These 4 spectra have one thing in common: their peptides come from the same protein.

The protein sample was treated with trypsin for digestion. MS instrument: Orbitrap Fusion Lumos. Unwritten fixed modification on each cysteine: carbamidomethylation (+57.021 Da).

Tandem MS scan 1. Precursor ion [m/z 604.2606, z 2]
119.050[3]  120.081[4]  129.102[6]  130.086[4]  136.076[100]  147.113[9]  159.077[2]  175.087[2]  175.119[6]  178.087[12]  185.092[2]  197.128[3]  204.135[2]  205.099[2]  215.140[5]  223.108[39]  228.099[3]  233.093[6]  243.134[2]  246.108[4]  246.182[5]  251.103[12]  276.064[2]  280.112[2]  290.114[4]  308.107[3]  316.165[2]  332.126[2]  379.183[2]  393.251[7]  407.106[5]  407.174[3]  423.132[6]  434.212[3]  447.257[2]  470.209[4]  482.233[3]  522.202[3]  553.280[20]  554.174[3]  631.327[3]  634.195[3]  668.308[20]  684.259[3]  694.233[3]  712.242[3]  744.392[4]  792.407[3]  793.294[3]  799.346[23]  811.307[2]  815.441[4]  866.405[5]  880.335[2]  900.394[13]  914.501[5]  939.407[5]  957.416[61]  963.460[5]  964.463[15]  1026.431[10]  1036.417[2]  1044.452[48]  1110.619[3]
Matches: {"YSGTMDCFVK": "high"}
Peak annotations:
120.08	F immonium
129.10	y1-H2O
130.09	y1-NH3
136.08	Y immonium
147.11	y1
159.08	internal GT
223.11	a2
228.10	internal SGT-H2O
233.09	b2-H2O
246.11	internal SGT
246.18	y2
251.10	b2
276.06	internal DC
280.11	internal CF-CO
290.11	b3-H2O
308.11	internal CF
393.25	y3
407.11	internal MDC
407.17	internal CFV
423.13	internal DCF
470.21	y8-H2O^2
522.20	b5-H2O
553.28	y4
554.17	internal MDCF
668.31	y5
799.35	y6
900.39	y7
939.41	y8-H2O
957.42	y8
1026.43	y9-H2O
1044.45	y9

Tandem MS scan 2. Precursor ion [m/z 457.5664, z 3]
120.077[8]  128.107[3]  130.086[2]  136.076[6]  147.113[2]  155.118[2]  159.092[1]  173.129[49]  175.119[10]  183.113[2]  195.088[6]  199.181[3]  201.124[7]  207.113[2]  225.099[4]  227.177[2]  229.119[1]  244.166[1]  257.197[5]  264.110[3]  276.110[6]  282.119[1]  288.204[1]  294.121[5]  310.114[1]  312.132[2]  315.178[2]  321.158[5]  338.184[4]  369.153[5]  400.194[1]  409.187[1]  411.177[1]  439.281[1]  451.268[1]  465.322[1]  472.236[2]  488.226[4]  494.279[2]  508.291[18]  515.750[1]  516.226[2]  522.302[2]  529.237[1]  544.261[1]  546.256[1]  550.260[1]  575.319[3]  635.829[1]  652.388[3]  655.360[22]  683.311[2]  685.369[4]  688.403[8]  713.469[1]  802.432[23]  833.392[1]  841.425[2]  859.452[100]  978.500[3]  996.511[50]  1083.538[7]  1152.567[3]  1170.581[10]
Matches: {"TVSSHGFFGLYR": "high"}
Peak annotations:
136.08	Y immonium
173.13	a2
175.12	y1
183.11	b2-H2O
195.09	internal HG
201.12	b2
225.10	internal SH
294.12	internal SSH-H2O
312.13	internal SSH
321.16	y2-NH3
338.18	y2
369.15	internal SSHG
409.19	internal GFFG
451.27	y3
508.29	y4
655.36	y5
802.43	y6
859.45	y7
996.51	y8
1083.54	y9
1152.57	y10-H2O
1170.58	y10

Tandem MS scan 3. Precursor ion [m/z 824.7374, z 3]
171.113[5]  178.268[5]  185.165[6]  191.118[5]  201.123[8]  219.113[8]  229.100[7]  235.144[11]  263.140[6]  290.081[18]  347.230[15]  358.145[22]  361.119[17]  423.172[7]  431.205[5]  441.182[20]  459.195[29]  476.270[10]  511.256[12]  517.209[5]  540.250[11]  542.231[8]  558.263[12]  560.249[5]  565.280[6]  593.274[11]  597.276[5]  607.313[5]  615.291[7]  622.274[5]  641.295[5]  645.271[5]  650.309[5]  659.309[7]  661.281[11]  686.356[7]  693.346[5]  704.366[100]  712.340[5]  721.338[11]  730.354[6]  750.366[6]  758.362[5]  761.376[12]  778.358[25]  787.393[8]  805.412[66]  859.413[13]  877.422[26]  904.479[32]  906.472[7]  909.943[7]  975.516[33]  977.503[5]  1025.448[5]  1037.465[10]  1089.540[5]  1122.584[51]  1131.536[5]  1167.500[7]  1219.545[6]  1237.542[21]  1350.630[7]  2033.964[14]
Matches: {"VYCGLGAGVCEAIFAVTPMETVK": "high"}
Peak annotations:
171.11	internal GL
191.12	internal FA-CO
201.12	internal VT
219.11	internal FA
229.10	internal PM
235.14	a2
263.14	b2
290.08	internal CE
347.23	y3
358.15	internal PME
361.12	internal CEA
423.17	b3
459.20	internal TPME
476.27	y4
558.26	internal PMETV
565.28	a5
593.27	b5
607.31	y5
650.31	b6
686.36	y6-H2O
704.37	y6
721.34	b7
750.37	a8
778.36	b8
787.39	y7-H2O
805.41	y7
859.41	b9-H2O
877.42	b9
904.48	y8
975.52	y9
1037.47	b10
1122.58	y10
1219.55	b12-H2O
1237.54	b12
1350.63	b13

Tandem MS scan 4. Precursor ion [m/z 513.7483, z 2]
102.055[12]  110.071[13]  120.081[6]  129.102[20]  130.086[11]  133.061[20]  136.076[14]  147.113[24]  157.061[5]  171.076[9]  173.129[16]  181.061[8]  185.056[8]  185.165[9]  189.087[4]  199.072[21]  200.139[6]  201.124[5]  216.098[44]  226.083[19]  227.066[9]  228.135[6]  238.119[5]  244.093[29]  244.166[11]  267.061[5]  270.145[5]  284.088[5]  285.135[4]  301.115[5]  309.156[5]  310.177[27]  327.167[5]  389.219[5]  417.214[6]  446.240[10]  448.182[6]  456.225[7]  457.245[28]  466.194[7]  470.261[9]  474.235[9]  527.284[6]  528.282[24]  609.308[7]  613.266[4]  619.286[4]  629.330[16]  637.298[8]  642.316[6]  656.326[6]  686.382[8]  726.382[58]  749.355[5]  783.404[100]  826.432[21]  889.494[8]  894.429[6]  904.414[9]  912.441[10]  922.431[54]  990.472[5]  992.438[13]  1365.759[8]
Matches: {"NEGPTAFYK": "high"}
Peak annotations:
102.06	E immonium
120.08	F immonium
129.10	y1-H2O
130.09	y1-NH3
136.08	Y immonium
147.11	y1
216.10	a2
226.08	b2-H2O
227.07	b2-NH3
244.09	b2
270.15	internal PTA
284.09	b3-NH3
301.12	b3
310.18	y2
327.17	internal GPTA
417.21	internal PTAF
457.25	y3
528.28	y4
629.33	y5
726.38	y6
783.40	y7
894.43	y8-H2O
912.44	y8

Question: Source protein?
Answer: Citrate transport protein (g.42918, A0A1B6GPJ7, Cuerna arida).

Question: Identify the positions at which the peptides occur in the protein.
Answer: TVSSHGFFGLYR (78-89), VYCGLGAGVCEAIFAVTPMETVK (129-151), YSGTMDCFVK (260-269), NEGPTAFYK (273-281).

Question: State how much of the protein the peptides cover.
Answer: 54 of 313 amino acid residues (17%).